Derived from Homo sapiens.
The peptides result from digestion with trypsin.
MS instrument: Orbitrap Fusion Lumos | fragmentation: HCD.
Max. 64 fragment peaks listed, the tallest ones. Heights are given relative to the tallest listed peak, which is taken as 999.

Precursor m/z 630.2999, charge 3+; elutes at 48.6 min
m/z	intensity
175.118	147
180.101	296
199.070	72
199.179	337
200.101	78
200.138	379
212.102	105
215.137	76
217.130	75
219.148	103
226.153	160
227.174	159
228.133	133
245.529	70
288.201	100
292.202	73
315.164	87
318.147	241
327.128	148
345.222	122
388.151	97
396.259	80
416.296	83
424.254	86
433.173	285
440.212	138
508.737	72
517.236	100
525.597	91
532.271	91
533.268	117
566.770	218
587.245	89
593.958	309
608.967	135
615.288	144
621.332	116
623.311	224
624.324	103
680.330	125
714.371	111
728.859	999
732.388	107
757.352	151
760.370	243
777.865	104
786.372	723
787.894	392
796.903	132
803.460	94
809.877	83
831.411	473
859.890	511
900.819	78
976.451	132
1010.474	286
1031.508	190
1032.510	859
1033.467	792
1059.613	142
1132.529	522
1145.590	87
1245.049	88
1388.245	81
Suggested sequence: [Carbamidomethyl]-IM[Oxidation]DPNIVGSEHYDVAR (prob. 85%)
Elemental formula: C80H125N23O28S
Theoretical neutral mass: 1887.8785 Da
Error: -0.3 ppm
Bond coverage: 11 of 15
Protein: ATP synthase F(1) complex subunit beta, mitochondrial (ATP5F1B, P06576)
Position in protein: 407-422
Taxon: Homo sapiens
Measured neutral mass: 1887.878 Da
Residues whose order the peaks leave open: N5-I6, S9-E10, Y12-D13, V14-A15
Ions assigned: 175.118 y1, 200.138 internal-NI-CO, 212.102 internal-PN, 228.133 internal-NI, 318.147 b2, 327.128 internal-DPN, 345.222 y3, 424.254 internal-PNIV, 433.173 b3, 440.212 internal-DPNI, 517.236 y9++, 566.770 y10++, 608.967 parent-CH4SO+++, 623.311 y5, 680.330 y12++, 728.859 y13++, 757.352 b6, 760.370 y6, 777.865 y14-NH3++, 786.372 y14++, 859.890 y15++, 976.451 y8, 1033.467 y9, 1132.529 y10